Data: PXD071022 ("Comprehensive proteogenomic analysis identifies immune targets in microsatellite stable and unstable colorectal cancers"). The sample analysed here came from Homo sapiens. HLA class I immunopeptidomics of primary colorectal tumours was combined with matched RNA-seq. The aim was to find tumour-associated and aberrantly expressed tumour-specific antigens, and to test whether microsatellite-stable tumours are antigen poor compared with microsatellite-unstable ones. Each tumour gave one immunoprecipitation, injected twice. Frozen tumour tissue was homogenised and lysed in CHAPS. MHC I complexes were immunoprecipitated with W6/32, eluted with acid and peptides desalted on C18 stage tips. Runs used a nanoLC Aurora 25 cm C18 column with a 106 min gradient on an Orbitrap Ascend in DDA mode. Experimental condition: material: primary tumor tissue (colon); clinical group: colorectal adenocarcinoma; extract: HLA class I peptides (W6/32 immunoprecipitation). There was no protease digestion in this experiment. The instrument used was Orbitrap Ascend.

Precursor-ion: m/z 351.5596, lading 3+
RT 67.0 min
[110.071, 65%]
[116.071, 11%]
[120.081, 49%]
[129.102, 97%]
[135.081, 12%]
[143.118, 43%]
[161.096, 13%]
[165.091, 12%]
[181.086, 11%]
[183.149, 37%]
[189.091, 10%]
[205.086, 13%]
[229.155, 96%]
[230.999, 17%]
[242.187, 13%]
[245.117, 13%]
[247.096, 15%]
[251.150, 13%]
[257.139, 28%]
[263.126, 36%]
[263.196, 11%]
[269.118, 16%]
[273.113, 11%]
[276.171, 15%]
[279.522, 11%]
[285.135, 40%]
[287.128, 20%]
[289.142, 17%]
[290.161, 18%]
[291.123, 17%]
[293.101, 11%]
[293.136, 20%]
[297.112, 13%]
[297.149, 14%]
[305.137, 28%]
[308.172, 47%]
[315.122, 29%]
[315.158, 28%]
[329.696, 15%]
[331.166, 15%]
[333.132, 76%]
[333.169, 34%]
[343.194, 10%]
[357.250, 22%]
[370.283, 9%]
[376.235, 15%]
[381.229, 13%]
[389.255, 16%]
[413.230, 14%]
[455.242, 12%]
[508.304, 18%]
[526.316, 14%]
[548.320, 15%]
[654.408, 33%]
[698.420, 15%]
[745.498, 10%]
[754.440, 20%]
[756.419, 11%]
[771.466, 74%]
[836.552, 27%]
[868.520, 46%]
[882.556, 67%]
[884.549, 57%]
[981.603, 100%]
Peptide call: GLHFKIKPI, 95%
Modifications: none
Formula: C52H85N13O10
Precursor mass error: +2.6 ppm
Bond coverage: 5 of 8
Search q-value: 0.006
Neutral mass: 1051.657 Da
Identified fragments:
m/z 110.071: imm(H)
m/z 120.081: imm(F)
m/z 143.118: a2
m/z 229.155: y2
m/z 290.161: b3-H2O
m/z 308.172: b3
m/z 357.250: y3
m/z 370.283: internal KIK
m/z 389.255: internal FKI
m/z 413.230: internal HFK
m/z 455.242: b4
m/z 526.316: internal LHFK
m/z 745.498: y6
m/z 882.556: y7